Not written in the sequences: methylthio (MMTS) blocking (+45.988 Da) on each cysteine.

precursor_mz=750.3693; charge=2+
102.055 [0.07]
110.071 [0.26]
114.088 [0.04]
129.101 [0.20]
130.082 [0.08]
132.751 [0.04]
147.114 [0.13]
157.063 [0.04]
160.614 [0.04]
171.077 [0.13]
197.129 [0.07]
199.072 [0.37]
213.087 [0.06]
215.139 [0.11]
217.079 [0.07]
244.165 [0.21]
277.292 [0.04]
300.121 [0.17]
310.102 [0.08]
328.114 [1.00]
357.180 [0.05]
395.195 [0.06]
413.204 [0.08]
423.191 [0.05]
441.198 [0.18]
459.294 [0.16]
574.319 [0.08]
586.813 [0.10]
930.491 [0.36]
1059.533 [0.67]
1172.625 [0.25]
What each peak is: y1 147.114 | y2 244.165 | y4 459.294 | y5 574.319 | y8 930.491 | y9 1059.533 | y10 1172.625 | y10++ 586.813 | b2 199.072 | b3 328.114 | b4 441.198 | y1-H2O 129.101 | b3-H2O 310.102 | b4-H2O 423.191 | a2 171.077 | a3 300.121 | a4 413.204 | int(DQL) 357.180 | E immonium 102.055
Best hit: [+26.0157]-DGEIEDQLDSKPK
Reliability: very likely
Mods: an acetaldehyde adduct on the N-terminus | Error: +6.0 ppm | Bond coverage: 8 of 12 | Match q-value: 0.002 | Precursor neutral mass: 1498.724 Da

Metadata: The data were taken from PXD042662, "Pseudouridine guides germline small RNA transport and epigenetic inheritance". The sample comes from Arabidopsis thaliana. The protease here was trypsin. Acquisition instrument: Orbitrap Exploris 480.